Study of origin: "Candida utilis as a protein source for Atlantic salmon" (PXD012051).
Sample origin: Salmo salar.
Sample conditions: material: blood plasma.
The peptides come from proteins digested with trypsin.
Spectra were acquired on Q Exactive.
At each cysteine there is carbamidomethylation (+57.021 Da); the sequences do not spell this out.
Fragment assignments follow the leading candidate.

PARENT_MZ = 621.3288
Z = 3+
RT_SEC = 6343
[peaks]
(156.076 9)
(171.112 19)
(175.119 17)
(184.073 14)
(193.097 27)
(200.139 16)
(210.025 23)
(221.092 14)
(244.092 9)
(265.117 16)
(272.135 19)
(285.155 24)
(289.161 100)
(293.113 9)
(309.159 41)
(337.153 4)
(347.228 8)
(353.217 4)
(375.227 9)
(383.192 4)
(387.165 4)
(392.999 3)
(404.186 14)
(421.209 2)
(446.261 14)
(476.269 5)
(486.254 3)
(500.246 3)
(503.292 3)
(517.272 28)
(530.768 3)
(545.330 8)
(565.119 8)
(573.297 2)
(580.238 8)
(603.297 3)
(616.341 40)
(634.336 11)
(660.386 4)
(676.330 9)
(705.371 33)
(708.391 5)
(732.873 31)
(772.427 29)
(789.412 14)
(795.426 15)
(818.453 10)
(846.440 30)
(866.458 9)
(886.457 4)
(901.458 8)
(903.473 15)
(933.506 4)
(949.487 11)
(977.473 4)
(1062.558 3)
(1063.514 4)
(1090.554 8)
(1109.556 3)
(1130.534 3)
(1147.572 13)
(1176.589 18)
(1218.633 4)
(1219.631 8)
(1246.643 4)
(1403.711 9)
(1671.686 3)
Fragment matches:
175.119,y1 +R
289.161,y2 +N
404.186,y3 +D
517.272,y4 +I
616.341,y5 +V
772.427,y7 +GV
676.330,y12(2+)
732.873,y13(2+) +L
789.412,y14(2+) +I
846.440,y15(2+) +N
171.112,b2 +GI
285.155,b3 +N
1090.554,b10
1147.572,b11 +G
1246.643,b12 +V
272.135,y2-NH3
387.165,y3-NH3
500.246,y4-NH3
1130.534,b11-NH3
1062.558,a10
265.117,LE[+21.9819] internal
Candidate sequences:
1) GINILNSNLEGVVIDNR with a sodium ion in place of a proton (+21.982 Da); the site is not settled (prob. 90%)
Organism: Salmo salar